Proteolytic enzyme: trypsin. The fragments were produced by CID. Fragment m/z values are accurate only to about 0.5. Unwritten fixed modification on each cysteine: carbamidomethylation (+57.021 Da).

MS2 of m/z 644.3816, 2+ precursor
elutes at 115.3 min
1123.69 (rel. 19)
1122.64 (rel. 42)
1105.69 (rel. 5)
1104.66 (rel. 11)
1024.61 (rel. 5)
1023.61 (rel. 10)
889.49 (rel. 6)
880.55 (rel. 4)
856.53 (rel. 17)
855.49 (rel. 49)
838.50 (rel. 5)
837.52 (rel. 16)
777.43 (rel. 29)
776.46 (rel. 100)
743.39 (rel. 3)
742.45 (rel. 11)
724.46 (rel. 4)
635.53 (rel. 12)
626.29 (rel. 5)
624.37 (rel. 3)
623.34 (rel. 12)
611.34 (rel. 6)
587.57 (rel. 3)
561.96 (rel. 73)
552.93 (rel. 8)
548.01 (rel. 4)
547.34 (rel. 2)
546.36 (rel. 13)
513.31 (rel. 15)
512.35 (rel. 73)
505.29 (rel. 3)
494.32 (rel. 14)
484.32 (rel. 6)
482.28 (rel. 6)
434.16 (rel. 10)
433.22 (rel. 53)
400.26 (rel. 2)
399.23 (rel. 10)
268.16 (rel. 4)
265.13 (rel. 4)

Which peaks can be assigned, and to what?
ion	m/z
y2	265.13
y4	433.22
y5	546.36
y7	776.46
y8	889.49
b4	399.23
b5	512.35
b7	742.45
b8	855.49
b10	1023.61
b11	1122.64
b3-H2O	268.16
b5-H2O	494.32
b6-H2O	623.34
b7-H2O	724.46
b8-H2O	837.52
b11-H2O	1104.66
a5	484.32
prec-H2O 2+	635.53
b4 isotope	400.26
y4 isotope	434.16
b5 isotope	513.31
y5 isotope	547.34
b7 isotope	743.39
y7 isotope	777.43
b8 isotope	856.53
b10 isotope	1024.61
b11 isotope	1123.69

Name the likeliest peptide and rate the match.
ATLLIETLPAVF (99%)

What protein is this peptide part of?
Malate synthase A (aceB, P08997), residues 245 to 256.